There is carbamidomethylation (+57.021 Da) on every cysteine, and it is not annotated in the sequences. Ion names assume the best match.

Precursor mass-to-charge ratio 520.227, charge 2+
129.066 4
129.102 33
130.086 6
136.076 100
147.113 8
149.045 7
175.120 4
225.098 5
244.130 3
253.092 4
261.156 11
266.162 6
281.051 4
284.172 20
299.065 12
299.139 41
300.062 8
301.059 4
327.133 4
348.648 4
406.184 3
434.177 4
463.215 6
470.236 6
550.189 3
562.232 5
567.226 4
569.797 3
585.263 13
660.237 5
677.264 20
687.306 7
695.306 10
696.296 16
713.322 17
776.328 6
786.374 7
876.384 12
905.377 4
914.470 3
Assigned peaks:
- y1 +K, 147.113
- y2 +H, 284.172
- y4 +AD, 470.236
- y5 +D, 585.263
- y6 +Q, 713.322
- y7 +Y, 876.384
- b2 +YY, 327.133
- y1-H2O, 129.102
- y1-NH3, 130.086
- y2-H2O, 266.162
- y6-H2O, 695.306
- y6-NH3, 696.296
- y6-NH3++, 348.648
- a2, 299.139
- internal-DH-CO, 225.098
- internal-DH, 253.092
- immonium Y, 136.076
Suggested sequence: YYQDADHK, 0.99
Share of listed intensity explained: 69%
Bond coverage: 6 of 7
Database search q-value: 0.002
Peptide ends: one end was not made by the enzyme

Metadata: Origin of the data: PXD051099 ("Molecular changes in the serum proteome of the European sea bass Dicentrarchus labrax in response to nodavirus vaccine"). Sample from Dicentrarchus labrax. Sample conditions: material: blood serum. Enzymatic digestion was performed using trypsin. Note that the instrument was Orbitrap Exploris 480.